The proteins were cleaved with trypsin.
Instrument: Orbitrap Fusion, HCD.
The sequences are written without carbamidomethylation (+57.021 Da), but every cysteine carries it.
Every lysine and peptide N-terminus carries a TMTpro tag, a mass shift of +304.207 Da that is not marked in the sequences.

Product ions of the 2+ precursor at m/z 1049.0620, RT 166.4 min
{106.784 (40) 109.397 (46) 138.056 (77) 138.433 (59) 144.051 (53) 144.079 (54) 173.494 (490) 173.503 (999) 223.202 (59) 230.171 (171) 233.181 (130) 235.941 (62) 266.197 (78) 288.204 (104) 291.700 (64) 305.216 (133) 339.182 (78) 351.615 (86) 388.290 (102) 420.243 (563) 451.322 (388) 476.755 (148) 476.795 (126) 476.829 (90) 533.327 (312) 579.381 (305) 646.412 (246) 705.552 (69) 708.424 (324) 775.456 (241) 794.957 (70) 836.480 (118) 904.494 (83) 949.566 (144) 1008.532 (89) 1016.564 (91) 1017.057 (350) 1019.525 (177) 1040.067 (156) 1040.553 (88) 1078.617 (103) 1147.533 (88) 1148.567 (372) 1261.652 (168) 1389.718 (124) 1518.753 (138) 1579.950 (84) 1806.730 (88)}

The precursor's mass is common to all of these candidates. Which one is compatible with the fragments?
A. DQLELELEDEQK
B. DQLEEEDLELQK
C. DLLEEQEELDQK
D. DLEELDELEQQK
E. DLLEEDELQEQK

E.

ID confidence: confident
Explained peaks: y1 (451.32) | y2 (579.38) | y3 (708.42) | y4 (836.48) | y5 (949.57) | y6 (1078.62) | b1 (420.24) | b2 (533.33) | b3 (646.41) | b4 (775.46) | b5 (904.49) | b6 (1019.53) | b7 (1148.57) | b8 (1261.65) | b9 (1389.72) | b10 (1518.75) | precursor-H2O++ (1040.07) | precursor-NH3++ (1040.55) | intact tag (305.22)